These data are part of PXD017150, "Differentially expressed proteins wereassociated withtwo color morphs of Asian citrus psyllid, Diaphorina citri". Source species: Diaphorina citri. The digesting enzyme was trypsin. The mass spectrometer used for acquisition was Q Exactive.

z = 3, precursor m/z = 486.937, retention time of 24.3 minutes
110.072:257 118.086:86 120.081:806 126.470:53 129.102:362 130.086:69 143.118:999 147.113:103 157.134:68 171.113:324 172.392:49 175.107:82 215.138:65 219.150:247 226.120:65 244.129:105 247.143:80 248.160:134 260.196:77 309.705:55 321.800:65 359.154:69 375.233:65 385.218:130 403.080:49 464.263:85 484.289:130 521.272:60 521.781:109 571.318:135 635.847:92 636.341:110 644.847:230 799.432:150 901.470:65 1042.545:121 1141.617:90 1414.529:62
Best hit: AVFVDKDSIVHTK [high]
Modifications: none | Chemical formula: C66H107N17O20 | Monoisotopic mass: 1457.7878 Da | Share of listed intensity explained: 84% | Bonds covered: 9 of 12 | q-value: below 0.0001 | Species: Diaphorina citri | Observed mass: 1457.789 Da
Assignments:
y_1 147.113
y_2 248.160
y_3 385.218
y_4 484.289
y_7 799.432
y_8 2+ 464.263
y_9 1042.545
y_9 2+ 521.781
y_10 1141.617
y_10 2+ 571.318
y_11 2+ 644.847
b_2 171.113
y_1-H2O 129.102
y_1-NH3 130.086
y_11-H2O 2+ 635.847
y_11-NH3 2+ 636.341
a_2 143.118
internal-VF-CO 219.150
internal-DK 244.129
internal-VF 247.143
internal-DKD 359.154
imm(H) 110.072
imm(F) 120.081